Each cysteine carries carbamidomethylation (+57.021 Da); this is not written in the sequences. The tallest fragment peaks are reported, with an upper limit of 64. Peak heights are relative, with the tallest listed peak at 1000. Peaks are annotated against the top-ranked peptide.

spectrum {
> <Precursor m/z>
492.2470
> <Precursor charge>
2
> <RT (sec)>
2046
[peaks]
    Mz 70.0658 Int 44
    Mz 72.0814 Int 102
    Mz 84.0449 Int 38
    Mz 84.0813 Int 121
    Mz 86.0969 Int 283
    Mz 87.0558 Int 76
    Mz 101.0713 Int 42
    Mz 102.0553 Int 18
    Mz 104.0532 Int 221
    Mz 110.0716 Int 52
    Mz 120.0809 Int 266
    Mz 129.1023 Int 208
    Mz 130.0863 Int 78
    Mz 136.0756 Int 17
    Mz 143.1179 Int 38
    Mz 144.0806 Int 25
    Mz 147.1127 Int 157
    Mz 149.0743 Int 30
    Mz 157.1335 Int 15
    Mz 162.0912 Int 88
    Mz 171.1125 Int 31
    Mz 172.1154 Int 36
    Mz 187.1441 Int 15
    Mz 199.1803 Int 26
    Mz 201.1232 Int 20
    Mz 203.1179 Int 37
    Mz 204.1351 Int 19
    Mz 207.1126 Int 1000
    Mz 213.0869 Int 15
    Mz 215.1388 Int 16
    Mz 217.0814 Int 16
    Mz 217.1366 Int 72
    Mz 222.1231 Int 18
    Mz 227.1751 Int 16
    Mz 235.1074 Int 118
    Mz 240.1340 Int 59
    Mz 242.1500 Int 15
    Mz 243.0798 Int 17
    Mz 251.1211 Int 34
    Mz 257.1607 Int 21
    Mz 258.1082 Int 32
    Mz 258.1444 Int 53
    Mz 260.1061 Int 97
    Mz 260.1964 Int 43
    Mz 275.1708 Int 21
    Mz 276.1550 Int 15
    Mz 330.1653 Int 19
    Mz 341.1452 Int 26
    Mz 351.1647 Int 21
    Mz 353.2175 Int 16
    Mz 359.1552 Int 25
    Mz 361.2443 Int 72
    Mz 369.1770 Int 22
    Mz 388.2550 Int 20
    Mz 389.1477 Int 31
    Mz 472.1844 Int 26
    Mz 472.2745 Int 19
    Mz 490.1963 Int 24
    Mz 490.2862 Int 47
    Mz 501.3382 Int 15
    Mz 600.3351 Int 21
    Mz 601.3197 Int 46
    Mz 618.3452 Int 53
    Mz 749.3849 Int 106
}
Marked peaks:
147.1127 y1
260.1964 y2
361.2443 y3
490.2862 y4
618.3452 y5
749.3849 y6
235.1074 b2
129.1023 y1-H2O
130.0863 y1-NH3
472.2745 y4-H2O
600.3351 y5-H2O
601.3197 y5-NH3
207.1126 a2
187.1441 int. TL-CO
215.1388 int. TL
258.1082 int. QE
260.1061 int. MQ
341.1452 int. QET-H2O
359.1552 int. QET
389.1477 int. MQE
490.1963 int. MQET
84.0449 imm(E-H2O)
84.0813 imm(K-NH3)
86.0969 imm(L/I)
101.0713 imm(Q)
102.0553 imm(E)
104.0532 imm(M)
120.0809 imm(F)
Ranking:
#1 SFMQETLK (0.99)
Mods: none; Chemical formula: C43H70N10O14S; Precursor mass error: +0.1 ppm; Intensity explained: 73%; Bond coverage: 6 of 7; Order not shown by the fragments: S1-F2

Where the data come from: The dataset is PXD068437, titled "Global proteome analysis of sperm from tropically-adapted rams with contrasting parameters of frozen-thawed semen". The material is from Ovis aries. Recorded for this sample: strain: hair sheep. The peptides result from digestion with trypsin. Spectra were acquired on Q Exactive Plus.